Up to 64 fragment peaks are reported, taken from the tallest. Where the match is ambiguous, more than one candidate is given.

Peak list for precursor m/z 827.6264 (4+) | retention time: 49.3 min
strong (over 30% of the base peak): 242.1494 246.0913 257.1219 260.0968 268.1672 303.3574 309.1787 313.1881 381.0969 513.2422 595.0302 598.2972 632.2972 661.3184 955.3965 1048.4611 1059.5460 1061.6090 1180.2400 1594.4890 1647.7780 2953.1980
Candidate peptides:
#1 QLAPGMVQQMQSVC[Propionamide]SDC[Propionamide]NGEGEVINEKDR (90%)
Formula: C132H219N41O50S4 | Calculated monoisotopic mass: 3306.4737 Da | Precursor mass error: +0.8 ppm | Share of listed intensity explained: 46% | Backbone bonds with an ion: 7 of 28 | Order not shown by the fragments: Q1-L2, P4-M6, V7-Q11, S12-V13, C14-E20, G21-I24, N25-R29
Marked peaks: b2 = 242.15, internal QQ = 257.12, b3 = 313.19, b6 = 598.30, y5 = 661.32, y16++ = 955.40, y18++ = 1048.46, y9 = 1059.55

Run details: The sample material stems from Mus musculus. Sample conditions: strain: NIH-3T3; material: fibroblast cells; treatment: retroviral transduction of ARHGAP36-LAP; time: 24 hours after transduction; medium: DMEM with 10% calf serum; extract: LAP tandem affinity purification (anti-GFP and S-protein beads), on-bead digest. enzyme=trypsin.